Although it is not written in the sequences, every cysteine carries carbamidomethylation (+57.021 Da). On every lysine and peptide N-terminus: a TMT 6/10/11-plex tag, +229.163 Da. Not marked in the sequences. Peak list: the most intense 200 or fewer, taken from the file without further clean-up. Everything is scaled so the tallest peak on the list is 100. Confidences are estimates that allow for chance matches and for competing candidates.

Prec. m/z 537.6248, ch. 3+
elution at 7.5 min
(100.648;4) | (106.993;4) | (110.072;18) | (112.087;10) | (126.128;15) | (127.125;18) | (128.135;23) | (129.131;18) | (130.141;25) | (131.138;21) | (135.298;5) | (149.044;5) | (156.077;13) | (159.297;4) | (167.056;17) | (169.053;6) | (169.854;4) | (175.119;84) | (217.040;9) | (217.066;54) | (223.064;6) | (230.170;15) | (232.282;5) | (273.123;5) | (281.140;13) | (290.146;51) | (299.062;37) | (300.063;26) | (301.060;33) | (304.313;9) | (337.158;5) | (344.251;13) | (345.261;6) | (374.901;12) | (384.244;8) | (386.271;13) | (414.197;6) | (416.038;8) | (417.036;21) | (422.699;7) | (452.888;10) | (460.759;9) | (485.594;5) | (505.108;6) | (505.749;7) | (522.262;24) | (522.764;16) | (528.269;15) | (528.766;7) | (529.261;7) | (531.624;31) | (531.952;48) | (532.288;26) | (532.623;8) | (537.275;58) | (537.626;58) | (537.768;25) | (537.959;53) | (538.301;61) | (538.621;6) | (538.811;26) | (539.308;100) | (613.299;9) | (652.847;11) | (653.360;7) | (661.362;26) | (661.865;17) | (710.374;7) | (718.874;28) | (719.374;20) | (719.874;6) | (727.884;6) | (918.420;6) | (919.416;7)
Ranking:
- RPAAAAPADRDDR: 90%
Modifications: only the fixed ones | Calculated mass: 1609.8488 Da | Source protein: Breakpoint cluster region protein (Bcr, F1LXF1) | Order not fixed by the main ion series: P2-A6, P7-D9, R10-D11
Peak annotations: Imm-R-NH3 at 112.087 | reporter at 126.128 | reporter at 127.125 | reporter at 128.135 | reporter at 129.131 | reporter at 130.141 | reporter at 131.138 | y1 at 175.119 | tag ion at 230.170 | y2-NH3 at 273.123 | y4²⁺ at 281.140 | y2 at 290.146 | b6²⁺ at 384.244 | b1 at 386.271 | y7²⁺ at 422.699 | precursor-H2O³⁺ at 531.624 | precursor-NH3³⁺ at 531.952 | precursor-NH3³⁺ iso1 at 532.288 | precursor-NH3³⁺ iso2 at 532.623 | precursor³⁺ at 537.626 | precursor³⁺ iso1 at 537.959 | y12²⁺ at 613.299 | b11-NH3²⁺ at 652.847 | b11²⁺ at 661.362 | b11²⁺ iso1 at 661.865 | b12²⁺ at 718.874 | b12²⁺ iso1 at 719.374 | b12²⁺ iso2 at 719.874

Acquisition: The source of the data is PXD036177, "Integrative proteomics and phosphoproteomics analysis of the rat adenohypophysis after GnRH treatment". The sample originates from Rattus norvegicus. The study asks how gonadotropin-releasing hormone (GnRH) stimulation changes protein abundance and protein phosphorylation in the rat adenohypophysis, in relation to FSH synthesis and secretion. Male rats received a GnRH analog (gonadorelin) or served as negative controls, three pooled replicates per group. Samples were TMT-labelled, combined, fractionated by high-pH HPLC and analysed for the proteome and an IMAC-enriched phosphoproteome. Sample details: material: adenohypophysis; multiplexed conditions: negative control and GnRH (gonadorelin) treated. The peptides come from proteins digested with trypsin. Mass spectrometer: Q Exactive HF. Fragmentation method: HCD.